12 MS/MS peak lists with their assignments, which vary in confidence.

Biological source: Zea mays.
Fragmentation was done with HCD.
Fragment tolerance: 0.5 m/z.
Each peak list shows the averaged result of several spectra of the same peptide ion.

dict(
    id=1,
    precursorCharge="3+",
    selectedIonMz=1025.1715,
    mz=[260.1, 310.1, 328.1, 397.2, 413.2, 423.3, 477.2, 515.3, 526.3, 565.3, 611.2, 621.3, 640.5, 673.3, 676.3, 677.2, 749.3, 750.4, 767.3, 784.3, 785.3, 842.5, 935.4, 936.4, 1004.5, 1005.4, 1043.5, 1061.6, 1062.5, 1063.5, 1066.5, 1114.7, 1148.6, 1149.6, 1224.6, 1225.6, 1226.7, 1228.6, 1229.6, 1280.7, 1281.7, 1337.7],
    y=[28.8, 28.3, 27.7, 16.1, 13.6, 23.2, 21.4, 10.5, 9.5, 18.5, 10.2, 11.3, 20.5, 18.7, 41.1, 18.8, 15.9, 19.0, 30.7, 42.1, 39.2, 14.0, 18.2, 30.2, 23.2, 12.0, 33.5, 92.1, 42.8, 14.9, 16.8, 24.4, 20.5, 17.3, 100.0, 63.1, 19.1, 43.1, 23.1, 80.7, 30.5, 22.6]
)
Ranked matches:
1. FNYSSGQPAPETITDQIYGNTLSISEIK | 90%
Theoretical neutral mass: 3072.4928 Da
Stretches of unproven order: F1-Q7, P8-T12, I13-Q16, N20-L22, S23-E26, I27-K28
Fragment ions: 1224.6 -> y11+ | 1061.6 -> y10+ | 1225.6 -> y11+ isotope | 1062.5 -> y10+ isotope | 784.3 -> b7+ | 676.3 -> y6+ | 767.3 -> b7-NH3+ | 260.1 -> y2+ | 1004.5 -> y9+ | 1337.7 -> y12+ | 640.5 -> b12++ | 677.2 -> y6+ isotope | 935.4 -> b9-NH3+ | 397.2 -> a3+ | 1005.4 -> y9+ isotope

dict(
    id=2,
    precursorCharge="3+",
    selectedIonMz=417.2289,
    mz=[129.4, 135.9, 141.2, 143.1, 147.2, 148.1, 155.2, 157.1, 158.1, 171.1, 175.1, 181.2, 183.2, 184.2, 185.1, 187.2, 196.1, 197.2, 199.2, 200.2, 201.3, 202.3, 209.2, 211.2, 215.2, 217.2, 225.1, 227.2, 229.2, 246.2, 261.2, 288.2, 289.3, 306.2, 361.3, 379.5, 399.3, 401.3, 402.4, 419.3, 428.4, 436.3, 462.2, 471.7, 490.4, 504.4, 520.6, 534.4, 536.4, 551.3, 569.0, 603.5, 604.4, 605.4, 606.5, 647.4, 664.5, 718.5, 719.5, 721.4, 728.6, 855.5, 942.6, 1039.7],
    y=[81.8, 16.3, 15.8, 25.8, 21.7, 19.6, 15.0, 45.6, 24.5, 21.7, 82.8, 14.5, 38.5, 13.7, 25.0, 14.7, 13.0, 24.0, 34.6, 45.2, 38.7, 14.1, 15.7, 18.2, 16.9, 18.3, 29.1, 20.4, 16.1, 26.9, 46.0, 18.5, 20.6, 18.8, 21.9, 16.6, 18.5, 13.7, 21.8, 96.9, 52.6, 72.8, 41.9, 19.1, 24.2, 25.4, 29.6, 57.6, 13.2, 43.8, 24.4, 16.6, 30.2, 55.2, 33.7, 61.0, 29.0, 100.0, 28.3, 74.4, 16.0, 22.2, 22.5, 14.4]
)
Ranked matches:
1. IPPSHALDIMR | 99%
Theoretical neutral mass: 1248.6649 Da
Stretches of unproven order: none
Fragment ions: 718.5 -> y6+ | 419.3 -> y3+ | 175.1 -> y1+ | 647.4 -> y5+ | 534.4 -> y4+ | 428.4 -> y7++ | 157.1 -> y1-H2O+ | 183.2 -> a2+ | 520.6 -> y9++ | 719.5 -> y6+ isotope | 569.0 -> y10++ | 942.6 -> y8+ | 855.5 -> y7+ | 289.3 -> y2-NH3+ | 471.7 -> y8++ | 306.2 -> y2+ | 211.2 -> b2+ | 603.5 -> b6+ | 1039.7 -> y9+ | 401.3 -> y3-H2O+

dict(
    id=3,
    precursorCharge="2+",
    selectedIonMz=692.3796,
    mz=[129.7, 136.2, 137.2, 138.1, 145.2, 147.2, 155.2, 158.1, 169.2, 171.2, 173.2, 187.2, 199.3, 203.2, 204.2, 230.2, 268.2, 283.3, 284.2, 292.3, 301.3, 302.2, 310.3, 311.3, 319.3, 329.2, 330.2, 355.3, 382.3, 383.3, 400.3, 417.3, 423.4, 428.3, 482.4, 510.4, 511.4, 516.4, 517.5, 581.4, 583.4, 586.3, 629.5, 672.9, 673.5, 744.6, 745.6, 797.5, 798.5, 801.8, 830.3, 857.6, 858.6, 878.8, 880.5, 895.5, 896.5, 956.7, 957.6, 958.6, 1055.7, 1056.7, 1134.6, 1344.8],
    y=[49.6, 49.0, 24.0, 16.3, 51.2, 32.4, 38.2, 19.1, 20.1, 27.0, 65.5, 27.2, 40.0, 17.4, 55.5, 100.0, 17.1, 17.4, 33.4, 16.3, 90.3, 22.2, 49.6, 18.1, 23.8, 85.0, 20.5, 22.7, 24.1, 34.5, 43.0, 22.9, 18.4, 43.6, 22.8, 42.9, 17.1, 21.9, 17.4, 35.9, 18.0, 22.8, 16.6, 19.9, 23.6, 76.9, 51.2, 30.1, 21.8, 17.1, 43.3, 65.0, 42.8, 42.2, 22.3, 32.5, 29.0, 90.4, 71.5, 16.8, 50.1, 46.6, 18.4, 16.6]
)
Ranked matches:
1. GGDVVVLYASIYK | 99%
Theoretical neutral mass: 1382.7446 Da
Stretches of unproven order: G1-D3
Fragment ions: 230.2 -> b3+ | 956.7 -> y8+ | 301.3 -> a4+ | 329.2 -> b4+ | 744.6 -> y6+ | 857.6 -> y7+ | 1055.7 -> y9+ | 310.3 -> y2+ | 136.2 -> imm. Y | 428.3 -> b5+ | 400.3 -> a5+ | 510.4 -> y4+ | 858.6 -> y7+ isotope | 581.4 -> y5+ | 147.2 -> y1+ | 423.4 -> y3+ | 511.4 -> y4+ isotope | 292.3 -> y2-H2O+

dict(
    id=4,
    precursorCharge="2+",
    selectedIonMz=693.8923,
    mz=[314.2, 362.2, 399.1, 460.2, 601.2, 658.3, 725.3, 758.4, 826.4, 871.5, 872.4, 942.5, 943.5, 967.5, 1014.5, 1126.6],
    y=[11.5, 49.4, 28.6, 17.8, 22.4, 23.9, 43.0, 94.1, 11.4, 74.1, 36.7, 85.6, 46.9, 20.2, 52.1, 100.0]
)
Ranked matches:
1. IM[+15.9949]IAALTGALPSGR | 90%
Theoretical neutral mass: 1385.7701 Da
Stretches of unproven order: I1-M2, I3-A4, T7-R14
Fragment ions: 1126.6 -> y12+ | 758.4 -> y8+ | 942.5 -> y10+ | 871.5 -> y9+ | 943.5 -> y10+ isotope | 872.4 -> y9+ isotope | 399.1 -> y4-NH3+ | 601.2 -> a6+

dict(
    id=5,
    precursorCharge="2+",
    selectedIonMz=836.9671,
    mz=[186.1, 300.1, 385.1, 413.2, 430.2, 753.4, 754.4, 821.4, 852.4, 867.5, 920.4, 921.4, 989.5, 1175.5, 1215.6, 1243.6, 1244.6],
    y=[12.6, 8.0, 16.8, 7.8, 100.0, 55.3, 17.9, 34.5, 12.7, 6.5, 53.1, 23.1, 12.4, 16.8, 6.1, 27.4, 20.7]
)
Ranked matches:
1. IAAELGEHVPLLPEGK | 90%
Theoretical neutral mass: 1671.9196 Da
Stretches of unproven order: I1-E4, G6-E7, P10-L12, P13-K16
Fragment ions: 430.2 -> y4+ | 753.4 -> y7+ | 920.4 -> b9+ | 821.4 -> b8+ | 1243.6 -> b12+ | 921.4 -> b9+ isotope | 1244.6 -> b12+ isotope | 754.4 -> y7+ isotope | 1175.5 -> y11+ | 385.1 -> b4+ | 852.4 -> y8+ | 186.1 -> y2-H2O+ | 989.5 -> y9+ | 413.2 -> y4-NH3+ | 1215.6 -> a12+

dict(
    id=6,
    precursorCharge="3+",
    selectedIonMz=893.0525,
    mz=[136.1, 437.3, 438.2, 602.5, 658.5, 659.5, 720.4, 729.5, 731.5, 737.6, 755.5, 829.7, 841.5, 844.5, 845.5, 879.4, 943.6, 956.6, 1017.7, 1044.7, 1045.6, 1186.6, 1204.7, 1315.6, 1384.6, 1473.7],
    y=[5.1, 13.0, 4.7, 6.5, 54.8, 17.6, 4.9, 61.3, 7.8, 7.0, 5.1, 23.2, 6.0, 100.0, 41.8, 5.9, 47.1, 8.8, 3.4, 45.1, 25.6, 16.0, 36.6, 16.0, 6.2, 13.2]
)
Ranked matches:
1. GGGGAHPGYSDDDESAC[+57.0215]TVDAGAELLR | 90%
Theoretical neutral mass: 2676.1358 Da
Stretches of unproven order: G1-H6, P7-S10, S15-A16, G22-R27
Fragment ions: 844.5 -> y8+ | 729.5 -> y7+ | 658.5 -> y6+ | 943.6 -> y9+ | 1044.7 -> y10+ | 845.5 -> y8+ isotope | 1204.7 -> y11+ | 1045.6 -> y10+ isotope | 659.5 -> y6+ isotope | 1186.6 -> b13+ | 1315.6 -> b14+ | 1473.7 -> b16+ | 437.3 -> b6+ | 956.6 -> b11+ | 1384.6 -> b15-H2O+ | 841.5 -> b10+ | 136.1 -> imm. Y | 438.2 -> b6+ isotope

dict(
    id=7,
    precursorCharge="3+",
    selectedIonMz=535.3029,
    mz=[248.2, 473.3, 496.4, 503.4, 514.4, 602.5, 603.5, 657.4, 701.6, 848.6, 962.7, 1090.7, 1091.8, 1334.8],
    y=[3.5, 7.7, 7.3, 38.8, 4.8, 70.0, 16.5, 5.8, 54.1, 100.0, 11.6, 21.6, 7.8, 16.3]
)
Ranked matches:
1. IGVDEEIFVVDLKK | 90%
Theoretical neutral mass: 1602.8869 Da
Stretches of unproven order: I1-V3, D4-E5, E6-I7, D11-K14
Fragment ions: 848.6 -> y7+ | 602.5 -> y5+ | 701.6 -> y6+ | 503.4 -> y4+ | 1090.7 -> y9+ | 603.5 -> y5+ isotope | 1334.8 -> y11+ | 1091.8 -> y9+ isotope | 496.4 -> b5-H2O+ | 514.4 -> b5+

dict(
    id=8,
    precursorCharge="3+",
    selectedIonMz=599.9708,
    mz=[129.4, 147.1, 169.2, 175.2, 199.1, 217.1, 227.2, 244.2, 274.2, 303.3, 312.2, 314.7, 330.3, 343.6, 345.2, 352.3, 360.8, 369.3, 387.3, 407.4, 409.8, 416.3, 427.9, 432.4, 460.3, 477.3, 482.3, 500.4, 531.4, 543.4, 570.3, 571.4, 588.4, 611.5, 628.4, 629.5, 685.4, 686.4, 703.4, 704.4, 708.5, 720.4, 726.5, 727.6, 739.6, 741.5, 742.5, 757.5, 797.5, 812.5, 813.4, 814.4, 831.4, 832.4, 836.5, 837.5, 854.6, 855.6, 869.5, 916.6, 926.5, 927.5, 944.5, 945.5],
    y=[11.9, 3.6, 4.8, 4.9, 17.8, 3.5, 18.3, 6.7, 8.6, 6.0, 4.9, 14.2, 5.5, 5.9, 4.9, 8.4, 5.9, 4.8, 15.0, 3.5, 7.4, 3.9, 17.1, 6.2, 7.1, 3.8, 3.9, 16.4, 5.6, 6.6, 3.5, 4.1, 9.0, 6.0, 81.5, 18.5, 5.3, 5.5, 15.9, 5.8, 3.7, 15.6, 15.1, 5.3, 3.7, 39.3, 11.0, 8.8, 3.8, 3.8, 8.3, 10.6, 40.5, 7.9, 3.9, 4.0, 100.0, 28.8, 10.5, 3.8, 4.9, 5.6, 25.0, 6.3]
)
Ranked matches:
1. KTDDQDQLPEPVERK | 98%
Theoretical neutral mass: 1796.8905 Da
Stretches of unproven order: K1-D3
Fragment ions: 854.6 -> y7+ | 628.4 -> y5+ | 831.4 -> b7+ | 855.6 -> y7+ isotope | 944.5 -> b8+ | 629.5 -> y5+ isotope | 427.9 -> y7++ | 703.4 -> b6+ | 314.7 -> y5++ | 814.4 -> b7-NH3+ | 588.4 -> b5+ | 757.5 -> y6+ | 352.3 -> b6++ | 813.4 -> b7-H2O+ | 832.4 -> b7+ isotope | 460.3 -> b4+ | 945.5 -> b8+ isotope | 432.4 -> y3+ | 303.3 -> y2+ | 611.5 -> y5-NH3+ | 704.4 -> b6+ isotope | 531.4 -> y4+ | 927.5 -> b8-NH3+ | 686.4 -> b6-NH3+ | 685.4 -> b6-H2O+ | 345.2 -> b3+ | 926.5 -> b8-H2O+ | 571.4 -> b5-NH3+ | 837.5 -> y7-NH3+ | 416.3 -> b7++ | 836.5 -> y7-H2O+ | 147.1 -> y1+ | 570.3 -> b5-H2O+

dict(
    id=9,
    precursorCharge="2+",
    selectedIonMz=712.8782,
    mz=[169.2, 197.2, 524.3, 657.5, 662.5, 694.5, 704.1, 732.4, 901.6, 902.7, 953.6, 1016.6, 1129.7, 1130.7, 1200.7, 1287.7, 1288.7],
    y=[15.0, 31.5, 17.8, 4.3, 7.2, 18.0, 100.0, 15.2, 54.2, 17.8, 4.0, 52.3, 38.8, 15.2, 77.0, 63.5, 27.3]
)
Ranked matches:
1. HSALDAVSLQEVR | 99%
Theoretical neutral mass: 1423.7419 Da
Stretches of unproven order: A6-V7, S8-R13
Fragment ions: 704.1 -> prec-H2O++ | 1200.7 -> y11+ | 1287.7 -> y12+ | 901.6 -> y8+ | 1016.6 -> y9+ | 1129.7 -> y10+ | 197.2 -> a2+ | 1288.7 -> y12+ isotope | 694.5 -> b7+ | 524.3 -> b5+ | 902.7 -> y8+ isotope | 1130.7 -> y10+ isotope

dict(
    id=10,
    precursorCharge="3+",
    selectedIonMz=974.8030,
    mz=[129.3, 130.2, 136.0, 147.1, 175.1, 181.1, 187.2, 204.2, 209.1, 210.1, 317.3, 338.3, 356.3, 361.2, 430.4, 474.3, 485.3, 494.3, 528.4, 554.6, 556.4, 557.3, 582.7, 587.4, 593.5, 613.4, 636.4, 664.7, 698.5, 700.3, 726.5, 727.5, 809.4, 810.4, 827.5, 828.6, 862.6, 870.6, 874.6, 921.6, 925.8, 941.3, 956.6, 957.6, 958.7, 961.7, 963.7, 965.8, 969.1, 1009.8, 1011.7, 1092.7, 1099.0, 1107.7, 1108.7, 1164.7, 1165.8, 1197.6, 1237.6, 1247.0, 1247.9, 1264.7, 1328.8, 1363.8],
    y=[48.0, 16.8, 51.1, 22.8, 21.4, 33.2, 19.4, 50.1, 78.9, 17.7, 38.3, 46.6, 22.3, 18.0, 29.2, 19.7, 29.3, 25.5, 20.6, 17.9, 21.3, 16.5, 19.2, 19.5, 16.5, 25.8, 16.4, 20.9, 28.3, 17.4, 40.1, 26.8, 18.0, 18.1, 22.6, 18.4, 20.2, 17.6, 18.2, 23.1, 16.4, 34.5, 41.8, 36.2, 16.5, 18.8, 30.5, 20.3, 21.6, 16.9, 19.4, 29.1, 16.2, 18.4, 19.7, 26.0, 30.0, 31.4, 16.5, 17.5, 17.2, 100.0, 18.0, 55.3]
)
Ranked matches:
1. HAFEAGITFFDTADAYGPHTN[+0.9840]EVLLGK | 99%
Theoretical neutral mass: 2921.3872 Da
Stretches of unproven order: H1-A2, F9-A15, T20-E22
Fragment ions: 209.1 -> b2+ | 136.0 -> imm. Y | 204.2 -> y2+ | 338.3 -> b3-H2O+ | 956.6 -> b18++ | 726.5 -> b7+ | 317.3 -> y3+ | 181.1 -> a2+ | 1197.6 -> b22++ | 1165.8 -> y11+ | 485.3 -> b4+ | 430.4 -> y4+ | 698.5 -> a7+ | 613.4 -> b6+ | 147.1 -> y1+ | 827.5 -> b8+ | 356.3 -> b3+ | 969.1 -> prec-H2O+++ | 556.4 -> b5+ | 528.4 -> a5+ | 1108.7 -> y10+ | 187.2 -> y2-NH3+ | 1011.7 -> y9+ | 874.6 -> y8+ | 1328.8 -> y12+ | 809.4 -> b8-H2O+ | 870.6 -> b16-H2O++ | 1247.0 -> b23++ | 1099.0 -> y20++

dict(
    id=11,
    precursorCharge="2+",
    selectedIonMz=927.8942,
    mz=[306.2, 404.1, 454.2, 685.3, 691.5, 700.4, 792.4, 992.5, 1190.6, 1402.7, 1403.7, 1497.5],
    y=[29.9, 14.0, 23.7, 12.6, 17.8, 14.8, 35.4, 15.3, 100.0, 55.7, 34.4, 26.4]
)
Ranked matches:
1. HGEEPDPDDTC[+57.0215]QDVLK | 90%
Theoretical neutral mass: 1853.7738 Da
Stretches of unproven order: H1-E4, P5-D6, P7-D9, T10-Q12, D13-K16
Fragment ions: 1190.6 -> y10+ | 1402.7 -> y12+ | 1403.7 -> y12+ isotope | 306.2 -> b3-H2O+ | 691.5 -> b12++ | 992.5 -> b9+

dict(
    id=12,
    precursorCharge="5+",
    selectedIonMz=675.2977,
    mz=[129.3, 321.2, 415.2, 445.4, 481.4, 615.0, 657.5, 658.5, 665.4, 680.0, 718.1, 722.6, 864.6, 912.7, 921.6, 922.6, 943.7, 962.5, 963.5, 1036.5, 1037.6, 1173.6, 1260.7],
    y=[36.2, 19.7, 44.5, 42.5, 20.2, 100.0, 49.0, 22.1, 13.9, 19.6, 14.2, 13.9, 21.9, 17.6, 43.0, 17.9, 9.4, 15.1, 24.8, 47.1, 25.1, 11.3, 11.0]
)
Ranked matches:
1. HQEEEAHDDHQLEENVTASHSIENNGTSSK | 60%
Fragment ions: 615.0 -> b10++ or b15+++ | 1036.5 -> y10+ | 921.6 -> b15++ | 129.3 -> y1-H2O+ | 1037.6 -> y10+ isotope | 864.6 -> b14++ | 321.2 -> y3+ | 1173.6 -> y11+ | 1260.7 -> y12+ | 943.7 -> y18-H2O++